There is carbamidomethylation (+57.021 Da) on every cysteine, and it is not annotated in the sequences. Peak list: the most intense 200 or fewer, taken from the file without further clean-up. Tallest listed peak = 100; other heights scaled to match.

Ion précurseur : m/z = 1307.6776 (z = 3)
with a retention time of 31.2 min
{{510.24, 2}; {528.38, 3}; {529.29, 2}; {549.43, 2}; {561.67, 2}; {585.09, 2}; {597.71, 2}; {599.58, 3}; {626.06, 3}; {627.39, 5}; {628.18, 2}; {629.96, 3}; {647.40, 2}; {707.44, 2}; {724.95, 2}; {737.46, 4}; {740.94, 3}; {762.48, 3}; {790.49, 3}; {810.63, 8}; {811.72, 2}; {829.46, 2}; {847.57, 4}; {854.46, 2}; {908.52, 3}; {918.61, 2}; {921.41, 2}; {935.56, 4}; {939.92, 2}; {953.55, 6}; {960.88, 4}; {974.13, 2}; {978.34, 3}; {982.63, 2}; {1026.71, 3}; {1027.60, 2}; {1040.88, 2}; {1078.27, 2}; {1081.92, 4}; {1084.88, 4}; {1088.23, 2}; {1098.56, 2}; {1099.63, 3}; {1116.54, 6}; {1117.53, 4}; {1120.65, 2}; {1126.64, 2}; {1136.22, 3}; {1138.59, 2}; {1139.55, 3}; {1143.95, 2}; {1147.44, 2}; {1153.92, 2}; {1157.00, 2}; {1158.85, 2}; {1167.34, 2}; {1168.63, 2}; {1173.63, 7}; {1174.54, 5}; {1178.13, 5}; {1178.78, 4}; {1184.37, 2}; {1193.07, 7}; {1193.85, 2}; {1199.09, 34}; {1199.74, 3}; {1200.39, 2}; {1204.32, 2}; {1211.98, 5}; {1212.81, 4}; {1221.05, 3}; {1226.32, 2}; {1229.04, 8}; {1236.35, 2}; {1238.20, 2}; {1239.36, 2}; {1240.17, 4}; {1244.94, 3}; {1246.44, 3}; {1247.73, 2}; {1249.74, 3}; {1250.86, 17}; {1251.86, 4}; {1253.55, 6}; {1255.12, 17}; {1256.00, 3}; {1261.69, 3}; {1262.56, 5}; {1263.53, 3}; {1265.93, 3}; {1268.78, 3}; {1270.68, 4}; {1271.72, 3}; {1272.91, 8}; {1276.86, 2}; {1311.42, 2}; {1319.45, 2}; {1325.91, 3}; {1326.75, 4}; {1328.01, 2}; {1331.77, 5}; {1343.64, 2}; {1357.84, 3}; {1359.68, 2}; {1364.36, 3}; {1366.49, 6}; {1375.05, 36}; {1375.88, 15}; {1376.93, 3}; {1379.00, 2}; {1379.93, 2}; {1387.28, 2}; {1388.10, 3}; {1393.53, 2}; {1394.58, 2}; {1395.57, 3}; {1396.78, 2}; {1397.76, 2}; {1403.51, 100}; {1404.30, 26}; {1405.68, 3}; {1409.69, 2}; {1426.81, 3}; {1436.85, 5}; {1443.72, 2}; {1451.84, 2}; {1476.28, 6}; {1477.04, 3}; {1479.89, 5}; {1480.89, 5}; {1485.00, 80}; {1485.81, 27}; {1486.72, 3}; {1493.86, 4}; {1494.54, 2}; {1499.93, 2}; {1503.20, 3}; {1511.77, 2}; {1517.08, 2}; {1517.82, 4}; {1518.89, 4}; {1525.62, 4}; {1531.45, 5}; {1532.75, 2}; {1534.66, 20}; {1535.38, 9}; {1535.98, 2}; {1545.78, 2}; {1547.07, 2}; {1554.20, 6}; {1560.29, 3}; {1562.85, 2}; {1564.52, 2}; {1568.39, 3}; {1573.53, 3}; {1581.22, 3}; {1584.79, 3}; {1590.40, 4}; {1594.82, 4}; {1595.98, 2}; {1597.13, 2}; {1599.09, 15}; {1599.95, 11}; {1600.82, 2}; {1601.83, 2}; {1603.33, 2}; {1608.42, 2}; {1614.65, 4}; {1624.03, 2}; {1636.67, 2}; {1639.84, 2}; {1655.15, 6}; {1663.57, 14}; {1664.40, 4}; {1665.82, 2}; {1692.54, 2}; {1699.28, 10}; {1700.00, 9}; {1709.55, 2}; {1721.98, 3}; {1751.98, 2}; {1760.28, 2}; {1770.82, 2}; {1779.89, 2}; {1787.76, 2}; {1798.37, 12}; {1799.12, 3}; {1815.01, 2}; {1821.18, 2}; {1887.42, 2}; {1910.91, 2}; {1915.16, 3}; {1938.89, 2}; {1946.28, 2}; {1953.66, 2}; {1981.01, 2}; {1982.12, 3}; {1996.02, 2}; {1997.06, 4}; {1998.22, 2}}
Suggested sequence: YYPTAEEVYGPEVETIVQEEDTQPLTEPIIK(+8)PVK(+8) [0.90]
Modified residues: a heavy SILAC label on K31 and a heavy SILAC label on K34
Precursor mass error: +6.8 ppm
Matched intensity: 40%
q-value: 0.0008
From protein: 116 kDa U5 small nuclear ribonucleoprotein component (Eftud2, O08810)
Taxon: Mus musculus
Order taken from the database: P3-T4, E12-D21, T22-Q23, P24-E27, P28-K34
Peak assignments:
810.63 → y7
1250.86 → y11
1479.89 → y13
1375.05 → y24++
1403.51 → y25++
1485.00 → y26++
1534.66 → y27++
1599.09 → y28++
1663.57 → y29++
1699.28 → y30++
1798.37 → y32++
1199.09 → y32+++
854.46 → b7
953.55 → b8
1116.54 → b9
1173.63 → b10
1270.68 → b11
811.72 → y7 isotope
1117.53 → b9 isotope
1174.54 → b10 isotope
1251.86 → y11 isotope
1271.72 → b11 isotope
1480.89 → y13 isotope

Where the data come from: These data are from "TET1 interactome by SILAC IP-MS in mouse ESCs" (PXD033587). organism=Mus musculus. The study asks whether TET1 has catalytic activity-independent functions at bivalent genes in mouse embryonic stem cells by mapping its protein interactome. FLAG-tagged TET1 immunoprecipitates were compared with empty-vector immunoprecipitates by SILAC, in two label-swapped biological replicates. Sample conditions: material: embryonic stem cells; silac mix: empty vector IP (light) vs Tet1 FLAG IP (heavy). Proteins were digested with trypsin. The instrument was LTQ Orbitrap Velos, and the fragmentation method was CID. Low-resolution MS/MS; allow 0.5 m/z on fragment masses.